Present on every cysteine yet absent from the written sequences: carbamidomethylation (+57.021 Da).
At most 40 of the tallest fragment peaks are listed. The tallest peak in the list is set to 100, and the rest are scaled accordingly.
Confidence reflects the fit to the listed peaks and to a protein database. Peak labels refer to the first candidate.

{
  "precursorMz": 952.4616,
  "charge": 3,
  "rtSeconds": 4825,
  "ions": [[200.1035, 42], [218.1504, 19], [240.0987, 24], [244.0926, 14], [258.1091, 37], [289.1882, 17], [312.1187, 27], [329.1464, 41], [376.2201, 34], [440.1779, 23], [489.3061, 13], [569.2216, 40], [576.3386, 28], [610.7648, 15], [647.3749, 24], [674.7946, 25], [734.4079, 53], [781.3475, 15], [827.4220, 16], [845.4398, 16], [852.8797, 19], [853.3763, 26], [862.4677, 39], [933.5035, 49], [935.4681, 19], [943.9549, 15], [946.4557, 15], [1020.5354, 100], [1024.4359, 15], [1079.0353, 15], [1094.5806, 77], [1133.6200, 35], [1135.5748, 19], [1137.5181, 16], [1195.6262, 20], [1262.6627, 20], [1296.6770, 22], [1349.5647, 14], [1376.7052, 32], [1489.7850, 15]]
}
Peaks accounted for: 200.1035 is b2, 218.1504 is y2, 240.0987 is internal-EQ-18, 244.0926 is internal-NE, 258.1091 is internal-EQ, 289.1882 is y3, 312.1187 is b3-17, 329.1464 is b3, 376.2201 is y4, 440.1779 is b4-17, 489.3061 is y5, 569.2216 is b5-17, 576.3386 is y6, 610.7648 is b11-18(2+), 647.3749 is y7, 674.7946 is b12-18(2+), 734.4079 is y8, 845.4398 is y9-17, 852.8797 is b15-18(2+), 853.3763 is b15-17(2+), 862.4677 is y9, 933.5035 is y10, 946.4557 is precursor-18(3+), 1020.5354 is y11, 1079.0353 is y21(2+), 1133.6200 is y12, 1135.5748 is y22(2+), 1262.6627 is y13, 1349.5647 is b12-17, 1376.7052 is y14, 1489.7850 is y15
Interpretation: QAEQELSDAHEQLNELSAQSASLSAAK
Confidence: very strong
Formula: C117H191N35O48
Monoisotopic mass: 2854.3581 Da
Error: +1.7 ppm
Share of listed intensity explained: 80%
Cleavages seen: 18 of 26

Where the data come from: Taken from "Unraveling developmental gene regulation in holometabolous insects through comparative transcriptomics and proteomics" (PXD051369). Sample source (organism): Bombyx mori. Sample details: material: whole animal; time: pupa, day 3 post-pupation; stage: pupa. Cleaved with trypsin. Which instrument and fragmentation? Orbitrap Exploris 480 and HCD.